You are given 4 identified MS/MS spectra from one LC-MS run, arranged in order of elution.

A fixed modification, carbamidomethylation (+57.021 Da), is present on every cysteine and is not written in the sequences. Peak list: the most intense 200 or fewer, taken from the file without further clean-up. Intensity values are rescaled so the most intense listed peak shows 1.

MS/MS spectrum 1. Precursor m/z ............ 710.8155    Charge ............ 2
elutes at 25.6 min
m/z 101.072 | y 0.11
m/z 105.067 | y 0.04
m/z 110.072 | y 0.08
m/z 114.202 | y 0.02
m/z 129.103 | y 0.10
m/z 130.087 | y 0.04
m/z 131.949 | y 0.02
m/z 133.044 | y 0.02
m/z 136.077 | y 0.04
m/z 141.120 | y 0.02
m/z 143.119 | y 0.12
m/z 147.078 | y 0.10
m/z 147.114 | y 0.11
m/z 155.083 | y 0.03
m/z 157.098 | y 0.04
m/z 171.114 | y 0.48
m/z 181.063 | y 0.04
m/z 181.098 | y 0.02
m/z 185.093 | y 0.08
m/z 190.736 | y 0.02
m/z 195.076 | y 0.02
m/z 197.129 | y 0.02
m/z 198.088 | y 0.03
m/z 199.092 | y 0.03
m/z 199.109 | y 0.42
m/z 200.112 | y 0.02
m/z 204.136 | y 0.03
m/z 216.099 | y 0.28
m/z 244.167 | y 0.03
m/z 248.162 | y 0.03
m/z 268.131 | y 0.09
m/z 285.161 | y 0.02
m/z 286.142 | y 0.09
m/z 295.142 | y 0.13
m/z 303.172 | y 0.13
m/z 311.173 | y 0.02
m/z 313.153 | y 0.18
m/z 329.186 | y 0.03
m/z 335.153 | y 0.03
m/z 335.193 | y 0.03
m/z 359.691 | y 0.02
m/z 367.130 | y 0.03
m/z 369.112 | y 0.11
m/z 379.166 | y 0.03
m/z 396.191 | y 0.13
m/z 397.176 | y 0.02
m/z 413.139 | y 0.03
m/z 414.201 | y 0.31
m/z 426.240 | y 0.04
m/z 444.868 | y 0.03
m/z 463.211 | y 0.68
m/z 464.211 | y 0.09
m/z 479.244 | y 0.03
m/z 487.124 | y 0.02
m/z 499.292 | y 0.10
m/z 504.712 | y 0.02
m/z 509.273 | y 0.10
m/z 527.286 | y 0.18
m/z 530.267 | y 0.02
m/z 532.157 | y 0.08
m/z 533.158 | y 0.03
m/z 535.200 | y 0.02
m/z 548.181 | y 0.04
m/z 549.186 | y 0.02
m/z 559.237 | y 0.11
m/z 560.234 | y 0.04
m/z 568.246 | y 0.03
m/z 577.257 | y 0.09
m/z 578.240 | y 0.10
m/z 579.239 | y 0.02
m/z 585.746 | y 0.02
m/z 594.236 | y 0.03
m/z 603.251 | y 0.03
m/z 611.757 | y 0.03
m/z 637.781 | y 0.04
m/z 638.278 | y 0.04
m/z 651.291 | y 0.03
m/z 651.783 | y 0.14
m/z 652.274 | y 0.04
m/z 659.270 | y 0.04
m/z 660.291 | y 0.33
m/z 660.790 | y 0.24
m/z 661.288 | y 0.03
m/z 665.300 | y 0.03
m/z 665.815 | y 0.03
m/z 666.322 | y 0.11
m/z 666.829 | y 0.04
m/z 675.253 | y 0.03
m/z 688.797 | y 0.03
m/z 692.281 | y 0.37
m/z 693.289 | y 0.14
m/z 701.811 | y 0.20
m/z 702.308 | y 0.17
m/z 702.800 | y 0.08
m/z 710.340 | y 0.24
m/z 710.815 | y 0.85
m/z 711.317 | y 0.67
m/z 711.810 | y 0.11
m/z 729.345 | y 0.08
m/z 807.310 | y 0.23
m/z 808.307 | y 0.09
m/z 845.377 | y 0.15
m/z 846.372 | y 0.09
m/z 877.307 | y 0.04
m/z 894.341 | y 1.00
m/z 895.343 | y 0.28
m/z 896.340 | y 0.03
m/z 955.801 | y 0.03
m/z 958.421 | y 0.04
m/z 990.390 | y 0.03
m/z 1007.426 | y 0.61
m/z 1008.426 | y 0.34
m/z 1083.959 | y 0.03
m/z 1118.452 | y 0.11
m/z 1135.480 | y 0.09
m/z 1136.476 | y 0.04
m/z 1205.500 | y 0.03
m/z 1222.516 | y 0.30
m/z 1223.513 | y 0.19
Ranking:
  TPSQLSDNN[Deamidated]CRQ (fairly high, 95%)
PTMs: deamidation on N9 | Chemical formula: C54H89N19O24S | Bond coverage: 11 of 11 | Species: Homo sapiens
Identified fragments:
* 894.341 = y7
* 710.815 = prec++
* 463.211 = y3
* 711.317 = prec++ iso1
* 1007.426 = y8
* 171.114 = a2
* 199.109 = b2
* 692.281 = y5
* 1008.426 = y8 iso1
* 660.291 = y11++
* 414.201 = b4
* 1222.516 = y10
* 216.099 = internal SQ
* 895.343 = y7 iso1
* 660.790 = y11++ iso1
* 807.310 = y6
* 701.811 = prec-H2O++
* 1223.513 = y10 iso1
* 313.153 = internal PSQ
* 527.286 = b5
* 702.308 = prec-H2O++ iso1
* 651.783 = y11-NH3++
* 693.289 = y5 iso1
* 396.191 = b4-H2O
* 295.142 = internal PSQ-H2O
* 1118.452 = b10
* 101.072 = Q immonium
* 559.237 = y9-H2O++
* 147.078 = y1
* 578.240 = y4
* 509.273 = b5-H2O
* 499.292 = a5
* 1135.480 = y9
* 286.142 = b3
* 808.307 = y6 iso1
* 268.131 = b3-H2O
* 464.211 = y3 iso1
* 729.345 = b7
* 185.093 = internal PS
* 958.421 = b9
* 426.240 = internal PSQL
* 637.781 = b11++
* 638.278 = b11++ iso1
* 157.098 = internal PS-CO
* 1136.476 = y9 iso1
* 877.307 = y7-NH3
* 896.340 = y7 iso2
* 990.390 = y8-NH3
* 329.186 = internal SQL
* 661.288 = y11++ iso2
* 603.251 = y10-NH3++
* 198.088 = internal SQ-H2O
* 651.291 = y11-H2O++
* 1205.500 = y10-NH3
* 675.253 = y5-NH3
* 568.246 = y9++
* 611.757 = y10++
* 579.239 = y4 iso1
* 311.173 = internal SQL-H2O
* 397.176 = b4-NH3
* 181.098 = b2-H2O
* 200.112 = b2 iso1
* 133.044 = C(cam) immonium

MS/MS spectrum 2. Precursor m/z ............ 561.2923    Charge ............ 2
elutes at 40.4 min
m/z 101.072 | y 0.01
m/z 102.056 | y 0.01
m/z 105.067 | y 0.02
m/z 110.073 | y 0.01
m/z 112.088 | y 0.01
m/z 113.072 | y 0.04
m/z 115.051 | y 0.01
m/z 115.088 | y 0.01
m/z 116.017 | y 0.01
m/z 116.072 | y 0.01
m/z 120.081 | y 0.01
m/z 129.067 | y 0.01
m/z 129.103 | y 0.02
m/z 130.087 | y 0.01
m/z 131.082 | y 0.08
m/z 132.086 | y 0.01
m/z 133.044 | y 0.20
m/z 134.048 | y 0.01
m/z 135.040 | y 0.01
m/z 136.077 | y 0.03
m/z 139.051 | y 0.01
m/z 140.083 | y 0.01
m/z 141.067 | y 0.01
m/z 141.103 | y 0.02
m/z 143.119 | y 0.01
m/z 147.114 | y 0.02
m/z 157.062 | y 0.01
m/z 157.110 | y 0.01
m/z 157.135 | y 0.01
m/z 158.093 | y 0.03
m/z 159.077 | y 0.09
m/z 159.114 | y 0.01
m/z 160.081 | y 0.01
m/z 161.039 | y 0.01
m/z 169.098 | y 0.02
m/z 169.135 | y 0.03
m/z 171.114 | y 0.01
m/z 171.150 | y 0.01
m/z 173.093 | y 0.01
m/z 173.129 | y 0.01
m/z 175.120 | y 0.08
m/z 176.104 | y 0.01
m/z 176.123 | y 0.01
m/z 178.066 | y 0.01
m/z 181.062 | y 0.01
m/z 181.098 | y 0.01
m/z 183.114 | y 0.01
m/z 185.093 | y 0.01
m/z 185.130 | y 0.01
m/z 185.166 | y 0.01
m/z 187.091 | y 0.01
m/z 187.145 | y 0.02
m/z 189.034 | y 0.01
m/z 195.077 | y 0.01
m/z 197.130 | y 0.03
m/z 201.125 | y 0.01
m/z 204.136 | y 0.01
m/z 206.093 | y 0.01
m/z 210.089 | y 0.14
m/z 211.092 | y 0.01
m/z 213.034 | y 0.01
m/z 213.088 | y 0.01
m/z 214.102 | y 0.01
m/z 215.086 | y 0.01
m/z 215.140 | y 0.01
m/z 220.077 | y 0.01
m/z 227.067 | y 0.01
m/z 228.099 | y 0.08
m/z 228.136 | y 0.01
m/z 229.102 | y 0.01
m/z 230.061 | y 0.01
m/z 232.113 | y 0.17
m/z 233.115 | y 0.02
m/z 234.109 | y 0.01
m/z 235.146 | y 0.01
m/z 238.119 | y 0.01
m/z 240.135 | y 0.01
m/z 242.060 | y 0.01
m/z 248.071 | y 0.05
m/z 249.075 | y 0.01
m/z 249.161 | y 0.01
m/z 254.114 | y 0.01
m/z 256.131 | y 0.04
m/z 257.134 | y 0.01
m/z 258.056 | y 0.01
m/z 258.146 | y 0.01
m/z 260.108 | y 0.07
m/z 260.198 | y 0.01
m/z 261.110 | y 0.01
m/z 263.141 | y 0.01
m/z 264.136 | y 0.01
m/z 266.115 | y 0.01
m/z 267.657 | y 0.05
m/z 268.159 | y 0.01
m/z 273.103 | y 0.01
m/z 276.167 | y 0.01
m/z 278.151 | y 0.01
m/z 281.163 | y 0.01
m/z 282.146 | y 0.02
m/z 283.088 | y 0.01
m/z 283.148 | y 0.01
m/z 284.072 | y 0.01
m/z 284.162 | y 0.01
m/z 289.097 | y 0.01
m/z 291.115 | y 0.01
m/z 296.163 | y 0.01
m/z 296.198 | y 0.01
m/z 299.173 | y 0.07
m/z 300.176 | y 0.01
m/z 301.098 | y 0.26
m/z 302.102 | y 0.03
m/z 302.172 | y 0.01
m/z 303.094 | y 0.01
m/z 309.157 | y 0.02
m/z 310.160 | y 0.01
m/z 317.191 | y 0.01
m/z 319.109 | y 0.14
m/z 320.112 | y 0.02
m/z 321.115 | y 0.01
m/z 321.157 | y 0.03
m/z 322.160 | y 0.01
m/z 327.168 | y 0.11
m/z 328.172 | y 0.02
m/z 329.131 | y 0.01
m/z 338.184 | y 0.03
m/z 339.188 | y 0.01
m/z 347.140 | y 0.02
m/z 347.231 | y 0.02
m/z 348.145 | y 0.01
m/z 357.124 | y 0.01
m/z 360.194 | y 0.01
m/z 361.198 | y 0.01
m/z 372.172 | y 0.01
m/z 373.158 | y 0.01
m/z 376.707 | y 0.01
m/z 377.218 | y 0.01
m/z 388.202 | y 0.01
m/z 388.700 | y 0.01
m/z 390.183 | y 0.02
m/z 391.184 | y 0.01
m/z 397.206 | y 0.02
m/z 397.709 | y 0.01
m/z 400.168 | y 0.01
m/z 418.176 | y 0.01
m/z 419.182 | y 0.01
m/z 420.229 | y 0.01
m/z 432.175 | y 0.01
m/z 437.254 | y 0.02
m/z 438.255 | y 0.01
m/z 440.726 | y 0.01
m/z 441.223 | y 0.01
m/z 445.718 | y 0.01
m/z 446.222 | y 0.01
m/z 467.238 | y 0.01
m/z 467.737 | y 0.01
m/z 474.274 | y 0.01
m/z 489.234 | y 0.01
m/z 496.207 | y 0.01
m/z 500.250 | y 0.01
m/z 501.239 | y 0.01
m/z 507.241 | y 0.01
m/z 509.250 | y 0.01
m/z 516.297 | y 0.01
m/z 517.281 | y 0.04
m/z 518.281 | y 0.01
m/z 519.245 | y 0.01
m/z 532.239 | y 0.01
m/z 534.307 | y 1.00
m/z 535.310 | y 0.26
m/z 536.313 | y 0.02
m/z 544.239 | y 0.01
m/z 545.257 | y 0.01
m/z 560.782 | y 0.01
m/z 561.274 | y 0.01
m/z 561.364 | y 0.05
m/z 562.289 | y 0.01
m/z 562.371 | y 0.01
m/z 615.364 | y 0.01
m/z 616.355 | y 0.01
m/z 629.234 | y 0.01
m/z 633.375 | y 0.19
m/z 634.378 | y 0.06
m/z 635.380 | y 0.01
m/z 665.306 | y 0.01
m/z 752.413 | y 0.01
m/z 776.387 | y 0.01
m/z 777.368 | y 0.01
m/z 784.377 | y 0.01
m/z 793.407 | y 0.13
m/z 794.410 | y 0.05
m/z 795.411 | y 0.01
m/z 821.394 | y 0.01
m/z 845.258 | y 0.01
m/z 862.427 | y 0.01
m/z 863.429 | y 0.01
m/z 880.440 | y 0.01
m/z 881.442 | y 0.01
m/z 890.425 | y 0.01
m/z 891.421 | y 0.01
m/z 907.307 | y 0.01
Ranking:
  [Acetyl]-KASCVPVYR (fairly high, 90%)
PTMs: acetylation on the N-terminus | Chemical formula: C49H80N14O14S | Bond coverage: 8 of 8 | Species: Homo sapiens
Identified fragments:
* 534.307 = y4
* 301.098 = internal ASC-H2O
* 535.310 = y4 iso1
* 133.044 = C(cam) immonium
* 633.375 = y5
* 232.113 = internal CV-CO
* 319.109 = internal ASC
* 793.407 = y6
* 159.077 = internal AS
* 131.082 = internal AS-CO
* 175.120 = y1
* 260.108 = internal CV
* 634.378 = y5 iso1
* 794.410 = y6 iso1
* 248.071 = internal SC
* 267.657 = y4++
* 517.281 = y4-NH3
* 321.157 = y2-NH3
* 197.130 = internal VP
* 169.135 = internal VP-CO
* 302.102 = internal ASC-H2O iso1
* 136.077 = Y immonium
* 158.093 = y1-NH3
* 338.184 = y2
* 320.112 = internal ASC iso1
* 437.254 = y3
* 397.206 = y6++
* 347.140 = internal SCV
* 536.313 = y4 iso2
* 233.115 = internal CV-CO iso1
* 880.440 = y7
* 418.176 = internal ASCV
* 268.159 = y4++ iso1
* 360.194 = internal PVY
* 141.067 = internal AS-H2O
* 467.238 = y8-H2O++
* 518.281 = y4-NH3 iso1
* 516.297 = y4-H2O
* 795.411 = y6 iso2
* 440.726 = y7++
* 881.442 = y7 iso1
* 143.119 = a1
* 220.077 = internal SC-CO
* 397.709 = y6++ iso1
* 134.048 = C(cam) immonium iso1
* 230.061 = internal SC-H2O
* 862.427 = y7-H2O
* 467.737 = y8-H2O++ iso1
* 616.355 = y5-NH3
* 261.110 = internal CV iso1
* 635.380 = y5 iso2
* 776.387 = y6-NH3
* 420.229 = y3-NH3
* 160.081 = internal AS iso1
* 249.075 = internal SC iso1
* 329.131 = internal SCV-H2O
* 112.088 = R-NH3 immonium
* 176.123 = y1 iso1
* 339.188 = y2 iso1
* 317.191 = y5++
* 322.160 = y2-NH3 iso1
* 419.182 = internal ASCV iso1
* 438.255 = y3 iso1
* 157.110 = y1-H2O
* 171.114 = b1
* 235.146 = internal VY-CO
* 863.429 = y7-H2O iso1
* 348.145 = internal SCV iso1
* 132.086 = internal AS-CO iso1
* 441.223 = y7++ iso1
* 263.141 = internal VY
* 321.115 = internal ASC iso2
* 361.198 = internal PVY iso1
* 296.198 = internal VPV

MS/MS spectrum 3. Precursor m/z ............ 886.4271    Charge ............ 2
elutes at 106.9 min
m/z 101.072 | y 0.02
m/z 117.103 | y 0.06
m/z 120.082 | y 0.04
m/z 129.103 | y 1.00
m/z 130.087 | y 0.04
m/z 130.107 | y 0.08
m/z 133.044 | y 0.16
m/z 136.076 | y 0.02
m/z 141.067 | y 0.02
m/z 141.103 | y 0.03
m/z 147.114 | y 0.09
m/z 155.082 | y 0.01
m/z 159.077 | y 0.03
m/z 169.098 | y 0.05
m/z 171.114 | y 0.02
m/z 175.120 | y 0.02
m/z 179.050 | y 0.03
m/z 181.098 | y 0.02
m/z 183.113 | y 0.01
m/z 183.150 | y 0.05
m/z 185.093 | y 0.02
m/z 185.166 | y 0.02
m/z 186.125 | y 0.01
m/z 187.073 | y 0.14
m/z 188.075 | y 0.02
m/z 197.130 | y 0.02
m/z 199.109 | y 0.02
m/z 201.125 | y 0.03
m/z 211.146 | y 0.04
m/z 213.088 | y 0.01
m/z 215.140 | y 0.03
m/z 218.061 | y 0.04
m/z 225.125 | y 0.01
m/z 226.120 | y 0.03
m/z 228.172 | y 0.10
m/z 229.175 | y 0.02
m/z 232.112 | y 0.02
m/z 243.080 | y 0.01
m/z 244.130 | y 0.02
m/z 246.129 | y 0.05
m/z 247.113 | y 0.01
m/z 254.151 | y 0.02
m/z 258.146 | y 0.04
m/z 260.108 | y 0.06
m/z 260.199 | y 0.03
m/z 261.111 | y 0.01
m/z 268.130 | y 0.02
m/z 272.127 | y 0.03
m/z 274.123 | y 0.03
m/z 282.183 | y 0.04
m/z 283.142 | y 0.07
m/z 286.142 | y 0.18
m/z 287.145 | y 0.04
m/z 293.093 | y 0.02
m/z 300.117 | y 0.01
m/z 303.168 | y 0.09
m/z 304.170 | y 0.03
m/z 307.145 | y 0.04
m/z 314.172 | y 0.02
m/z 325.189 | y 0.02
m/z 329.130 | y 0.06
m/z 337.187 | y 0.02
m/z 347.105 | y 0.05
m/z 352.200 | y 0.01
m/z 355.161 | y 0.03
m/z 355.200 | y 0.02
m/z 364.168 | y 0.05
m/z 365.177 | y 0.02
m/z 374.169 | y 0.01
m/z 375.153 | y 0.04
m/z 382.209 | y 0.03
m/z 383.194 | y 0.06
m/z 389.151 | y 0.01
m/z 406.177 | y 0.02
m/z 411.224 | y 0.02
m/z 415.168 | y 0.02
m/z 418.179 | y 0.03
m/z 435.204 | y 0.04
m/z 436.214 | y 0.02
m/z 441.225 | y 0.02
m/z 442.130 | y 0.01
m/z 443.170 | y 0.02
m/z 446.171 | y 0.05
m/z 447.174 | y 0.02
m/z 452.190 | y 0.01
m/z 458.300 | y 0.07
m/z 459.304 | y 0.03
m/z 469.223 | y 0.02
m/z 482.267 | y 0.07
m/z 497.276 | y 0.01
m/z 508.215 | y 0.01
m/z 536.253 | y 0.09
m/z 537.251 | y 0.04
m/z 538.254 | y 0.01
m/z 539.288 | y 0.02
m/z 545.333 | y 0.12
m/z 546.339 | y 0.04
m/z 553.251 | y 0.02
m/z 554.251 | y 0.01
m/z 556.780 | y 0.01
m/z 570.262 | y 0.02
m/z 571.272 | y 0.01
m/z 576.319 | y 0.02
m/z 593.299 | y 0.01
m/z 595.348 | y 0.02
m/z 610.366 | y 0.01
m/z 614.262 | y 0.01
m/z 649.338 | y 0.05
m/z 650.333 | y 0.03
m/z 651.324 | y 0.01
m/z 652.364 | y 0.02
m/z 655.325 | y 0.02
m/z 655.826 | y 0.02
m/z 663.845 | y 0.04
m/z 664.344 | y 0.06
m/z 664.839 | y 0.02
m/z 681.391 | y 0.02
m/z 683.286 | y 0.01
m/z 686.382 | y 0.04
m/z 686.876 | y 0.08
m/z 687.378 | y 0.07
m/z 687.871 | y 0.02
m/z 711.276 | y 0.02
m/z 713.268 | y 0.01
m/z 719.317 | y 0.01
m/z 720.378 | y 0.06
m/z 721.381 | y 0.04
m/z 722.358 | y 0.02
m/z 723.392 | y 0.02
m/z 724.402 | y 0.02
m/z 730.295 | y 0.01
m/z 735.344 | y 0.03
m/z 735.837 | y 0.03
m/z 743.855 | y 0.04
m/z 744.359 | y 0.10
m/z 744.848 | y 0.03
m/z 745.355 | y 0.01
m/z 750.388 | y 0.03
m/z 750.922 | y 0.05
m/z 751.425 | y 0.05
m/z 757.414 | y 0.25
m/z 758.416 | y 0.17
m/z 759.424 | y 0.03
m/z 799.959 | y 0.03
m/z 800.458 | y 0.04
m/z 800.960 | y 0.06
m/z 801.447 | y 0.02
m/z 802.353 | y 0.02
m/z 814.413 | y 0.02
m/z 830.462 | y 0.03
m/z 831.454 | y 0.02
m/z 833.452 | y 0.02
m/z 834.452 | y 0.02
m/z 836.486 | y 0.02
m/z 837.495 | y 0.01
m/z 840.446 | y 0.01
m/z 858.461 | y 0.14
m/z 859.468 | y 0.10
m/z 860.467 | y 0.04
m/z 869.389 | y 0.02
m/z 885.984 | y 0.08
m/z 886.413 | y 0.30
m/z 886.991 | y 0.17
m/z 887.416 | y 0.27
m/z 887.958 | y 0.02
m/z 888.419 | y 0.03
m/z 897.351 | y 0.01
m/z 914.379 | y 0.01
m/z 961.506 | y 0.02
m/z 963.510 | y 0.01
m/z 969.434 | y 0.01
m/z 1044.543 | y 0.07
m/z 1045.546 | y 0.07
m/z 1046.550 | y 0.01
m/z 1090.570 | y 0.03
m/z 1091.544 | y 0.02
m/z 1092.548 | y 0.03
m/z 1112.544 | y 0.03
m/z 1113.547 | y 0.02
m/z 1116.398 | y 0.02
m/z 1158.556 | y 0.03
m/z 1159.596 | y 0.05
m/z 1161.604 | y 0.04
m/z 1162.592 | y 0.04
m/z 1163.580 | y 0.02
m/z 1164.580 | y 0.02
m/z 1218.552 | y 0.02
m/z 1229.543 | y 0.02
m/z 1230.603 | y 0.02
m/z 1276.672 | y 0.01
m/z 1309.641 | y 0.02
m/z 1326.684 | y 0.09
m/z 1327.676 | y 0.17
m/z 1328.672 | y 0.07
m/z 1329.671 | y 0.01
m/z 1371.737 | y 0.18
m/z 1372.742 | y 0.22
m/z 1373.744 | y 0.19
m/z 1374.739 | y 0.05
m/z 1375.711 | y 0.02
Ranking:
  GEVCPANWTPDSPTIK (high, 99%)
PTMs: only the fixed ones | Chemical formula: C77H118N20O26S | Bond coverage: 11 of 15 | Species: Homo sapiens
Identified fragments:
* 129.103 = y1-H2O
* 757.414 = y7
* 286.142 = b3
* 758.416 = y7 iso1
* 133.044 = C(cam) immonium
* 858.461 = y8
* 187.073 = b2
* 545.333 = y5
* 859.468 = y8 iso1
* 1326.684 = y12
* 147.114 = y1
* 130.107 = y1-H2O iso1
* 1045.546 = y9 iso1
* 458.300 = y4
* 1044.543 = y9
* 283.142 = internal PAN
* 664.344 = y12++ iso1
* 329.130 = internal CPA
* 446.171 = b4
* 663.845 = y12++
* 743.855 = y13++
* 546.339 = y5 iso1
* 130.087 = y1-NH3
* 287.145 = b3 iso1
* 258.146 = a3
* 860.467 = y8 iso2
* 159.077 = a2
* 418.179 = a4
* 759.424 = y7 iso2
* 260.199 = y2
* 459.304 = y4 iso1
* 735.344 = y13-NH3++
* 443.170 = internal CPAN
* 655.826 = y12-NH3++ iso1
* 655.325 = y12-NH3++
* 1309.641 = y12-NH3
* 711.276 = b7-NH3
* 469.223 = internal PANW
* 447.174 = b4 iso1
* 268.130 = b3-H2O
* 188.075 = b2 iso1
* 1046.550 = y9 iso2
* 614.262 = b6
* 389.151 = internal EVC
* 914.379 = b8
* 840.446 = y8-H2O
Probable co-eluting peptide: GDVKPLAEQIAITAGCK [z=2] - b3 272.127, y2 307.145, y3 364.168, y4 435.204, b5 497.276, y5 536.253, y6 649.338, y7 720.378, y10 1090.570, y11 1161.604, y13 1371.737

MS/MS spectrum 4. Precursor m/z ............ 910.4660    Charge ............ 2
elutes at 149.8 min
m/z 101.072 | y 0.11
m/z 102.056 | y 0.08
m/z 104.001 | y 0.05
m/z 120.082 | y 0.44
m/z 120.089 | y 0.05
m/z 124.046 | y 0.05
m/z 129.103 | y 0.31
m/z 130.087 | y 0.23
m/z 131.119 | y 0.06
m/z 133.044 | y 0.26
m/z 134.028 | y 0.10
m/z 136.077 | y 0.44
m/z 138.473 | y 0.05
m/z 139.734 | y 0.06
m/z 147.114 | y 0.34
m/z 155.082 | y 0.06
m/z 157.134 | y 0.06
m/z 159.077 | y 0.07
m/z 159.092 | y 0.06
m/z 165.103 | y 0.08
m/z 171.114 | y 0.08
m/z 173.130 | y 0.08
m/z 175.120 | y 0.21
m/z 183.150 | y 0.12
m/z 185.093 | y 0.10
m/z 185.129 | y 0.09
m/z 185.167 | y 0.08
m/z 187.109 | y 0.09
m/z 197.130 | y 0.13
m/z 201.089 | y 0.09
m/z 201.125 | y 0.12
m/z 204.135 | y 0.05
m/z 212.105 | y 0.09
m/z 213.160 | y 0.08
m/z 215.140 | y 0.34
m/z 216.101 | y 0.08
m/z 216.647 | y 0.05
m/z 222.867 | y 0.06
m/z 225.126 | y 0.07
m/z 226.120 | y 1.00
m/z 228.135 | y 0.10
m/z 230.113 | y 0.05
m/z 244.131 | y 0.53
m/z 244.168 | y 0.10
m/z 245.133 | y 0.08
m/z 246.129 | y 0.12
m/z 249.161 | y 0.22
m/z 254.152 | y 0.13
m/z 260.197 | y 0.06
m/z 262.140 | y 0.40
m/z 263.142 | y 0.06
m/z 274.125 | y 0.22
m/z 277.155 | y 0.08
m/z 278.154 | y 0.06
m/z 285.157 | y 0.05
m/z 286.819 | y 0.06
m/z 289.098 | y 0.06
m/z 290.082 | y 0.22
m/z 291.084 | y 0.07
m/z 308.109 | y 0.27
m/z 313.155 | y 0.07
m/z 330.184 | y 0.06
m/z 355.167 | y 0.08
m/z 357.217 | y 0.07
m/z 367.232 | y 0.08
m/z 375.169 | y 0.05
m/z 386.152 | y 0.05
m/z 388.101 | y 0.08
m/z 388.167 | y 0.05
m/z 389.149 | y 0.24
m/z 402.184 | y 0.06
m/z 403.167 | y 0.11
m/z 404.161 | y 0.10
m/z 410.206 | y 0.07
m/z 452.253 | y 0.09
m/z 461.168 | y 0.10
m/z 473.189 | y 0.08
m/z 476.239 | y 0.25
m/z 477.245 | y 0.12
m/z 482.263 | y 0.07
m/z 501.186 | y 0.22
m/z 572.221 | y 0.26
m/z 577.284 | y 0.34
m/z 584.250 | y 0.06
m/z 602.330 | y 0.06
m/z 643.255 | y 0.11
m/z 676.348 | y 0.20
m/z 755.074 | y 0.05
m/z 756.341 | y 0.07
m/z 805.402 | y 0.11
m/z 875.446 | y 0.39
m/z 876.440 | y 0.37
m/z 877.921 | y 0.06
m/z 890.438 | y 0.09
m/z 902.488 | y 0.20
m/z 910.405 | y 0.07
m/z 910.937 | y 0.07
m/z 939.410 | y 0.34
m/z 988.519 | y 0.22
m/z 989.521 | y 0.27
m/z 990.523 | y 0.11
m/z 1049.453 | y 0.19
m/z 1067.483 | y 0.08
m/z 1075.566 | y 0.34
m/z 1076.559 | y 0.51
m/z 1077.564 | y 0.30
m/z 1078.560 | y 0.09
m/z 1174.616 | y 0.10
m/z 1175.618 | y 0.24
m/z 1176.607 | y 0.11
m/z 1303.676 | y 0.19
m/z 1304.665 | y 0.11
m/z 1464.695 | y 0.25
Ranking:
  GSVICQVSLAQ[Deamidated]VTDVDK (high, 98%)
PTMs: deamidation on Q11 | Chemical formula: C76H130N20O29S | Bond coverage: 12 of 16 | Species: Homo sapiens
Identified fragments:
* 226.120 = b3-H2O
* 244.131 = b3
* 1076.559 = y10
* 262.140 = y2
* 577.284 = y5
* 147.114 = y1
* 129.103 = y1-H2O
* 1077.564 = y10 iso1
* 989.521 = y9
* 133.044 = C(cam) immonium
* 476.239 = y4
* 1175.618 = y11
* 130.087 = y1-NH3
* 676.348 = y6
* 1303.676 = y12
* 477.245 = y4 iso1
* 990.523 = y9 iso1
* 805.402 = y7
* 101.072 = Q immonium
* 1078.560 = y10 iso2
* 245.133 = b3 iso1
* 357.217 = b4
* 402.184 = internal ICQ
* 263.142 = y2 iso1
* 388.167 = internal CQV

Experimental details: Organism(s): Homo sapiens. Sample details: method: Q Exactive, LC-MS/MS. Fragmentation used: HCD.